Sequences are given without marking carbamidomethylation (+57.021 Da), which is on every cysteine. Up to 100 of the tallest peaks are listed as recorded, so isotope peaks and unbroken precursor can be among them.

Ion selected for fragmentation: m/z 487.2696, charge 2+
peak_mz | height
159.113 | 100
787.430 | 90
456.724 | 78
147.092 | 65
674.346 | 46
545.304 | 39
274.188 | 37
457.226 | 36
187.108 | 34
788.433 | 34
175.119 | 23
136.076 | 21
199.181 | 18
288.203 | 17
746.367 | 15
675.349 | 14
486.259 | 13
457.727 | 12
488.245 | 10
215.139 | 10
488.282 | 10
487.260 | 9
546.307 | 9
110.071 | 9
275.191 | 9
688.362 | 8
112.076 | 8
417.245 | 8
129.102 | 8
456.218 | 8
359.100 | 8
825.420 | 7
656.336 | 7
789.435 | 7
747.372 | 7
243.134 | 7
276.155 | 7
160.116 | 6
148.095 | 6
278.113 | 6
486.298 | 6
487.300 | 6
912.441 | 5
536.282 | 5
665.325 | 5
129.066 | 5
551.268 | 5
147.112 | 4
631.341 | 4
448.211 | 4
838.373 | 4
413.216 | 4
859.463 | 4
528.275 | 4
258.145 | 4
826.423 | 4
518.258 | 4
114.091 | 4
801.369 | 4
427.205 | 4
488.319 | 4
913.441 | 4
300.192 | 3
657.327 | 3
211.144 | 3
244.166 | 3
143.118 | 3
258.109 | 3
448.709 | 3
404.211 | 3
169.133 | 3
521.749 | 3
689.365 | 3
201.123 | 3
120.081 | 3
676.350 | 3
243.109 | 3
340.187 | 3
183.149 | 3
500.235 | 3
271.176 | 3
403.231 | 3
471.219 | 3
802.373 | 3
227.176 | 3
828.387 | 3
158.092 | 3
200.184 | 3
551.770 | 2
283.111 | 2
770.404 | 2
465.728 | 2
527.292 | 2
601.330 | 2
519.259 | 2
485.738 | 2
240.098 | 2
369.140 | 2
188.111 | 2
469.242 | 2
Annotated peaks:
m/z 175.119: y1
m/z 288.203: y2
m/z 417.245: y3
m/z 545.304: y4
m/z 674.346: y5
m/z 787.430: y6
m/z 187.108: b2
m/z 300.192: b3
m/z 158.092: y1-NH3
m/z 271.176: y2-NH3
m/z 527.292: y4-H2O
m/z 528.275: y4-NH3
m/z 656.336: y5-H2O
m/z 770.404: y6-NH3
m/z 159.113: a2
m/z 215.139: internal-LE-CO
m/z 240.098: internal-EQ-H2O
m/z 243.134: internal-LE
m/z 258.109: internal-EQ
m/z 500.235: internal-LEQE
m/z 160.116: a2 isotope
m/z 188.111: b2 isotope
m/z 546.307: y4 isotope
m/z 675.349: y5 isotope
m/z 676.350: y5 2nd isotope
m/z 788.433: y6 isotope
m/z 789.435: y6 2nd isotope
Ranking:
1. SVLEQEIR (secure, 99%)
Mass error: +0.7 ppm; Share of listed intensity explained: 45%; Bonds covered: 6 of 7; Precursor neutral mass: 972.525 Da; Order not shown by the fragments: S1-V2

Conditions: Proteolysis: trypsin. Tandem mass spectra were obtained on Orbitrap Exploris 480 by means of HCD fragmentation.